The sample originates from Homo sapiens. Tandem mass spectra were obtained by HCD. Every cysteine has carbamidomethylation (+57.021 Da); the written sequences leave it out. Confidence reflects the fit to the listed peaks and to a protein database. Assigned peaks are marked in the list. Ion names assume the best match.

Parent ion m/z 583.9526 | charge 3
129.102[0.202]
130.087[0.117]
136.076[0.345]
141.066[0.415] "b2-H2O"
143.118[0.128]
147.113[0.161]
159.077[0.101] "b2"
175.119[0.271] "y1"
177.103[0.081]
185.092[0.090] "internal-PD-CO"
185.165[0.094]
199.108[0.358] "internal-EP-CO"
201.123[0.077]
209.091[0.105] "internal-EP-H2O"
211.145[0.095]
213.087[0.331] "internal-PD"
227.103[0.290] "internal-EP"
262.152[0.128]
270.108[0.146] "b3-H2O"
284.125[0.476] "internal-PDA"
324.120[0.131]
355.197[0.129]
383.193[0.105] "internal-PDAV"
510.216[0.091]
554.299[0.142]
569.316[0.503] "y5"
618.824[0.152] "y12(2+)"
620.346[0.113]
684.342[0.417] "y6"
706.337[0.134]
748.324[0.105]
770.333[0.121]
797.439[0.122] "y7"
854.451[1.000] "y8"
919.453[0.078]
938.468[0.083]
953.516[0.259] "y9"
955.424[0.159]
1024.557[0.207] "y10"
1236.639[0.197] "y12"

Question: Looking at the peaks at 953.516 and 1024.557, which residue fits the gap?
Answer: The difference is 71.041, which corresponds to alanine (A), residue mass 71.037.

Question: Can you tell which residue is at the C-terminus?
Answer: Arginine [R].

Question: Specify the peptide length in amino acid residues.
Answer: 17 amino acid residues.

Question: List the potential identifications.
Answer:
1. GTEPEPDAVGLDSGHIR | 99%

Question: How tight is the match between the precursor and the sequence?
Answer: m/z calculated: 583.9516. Resulting error: +1.7 ppm.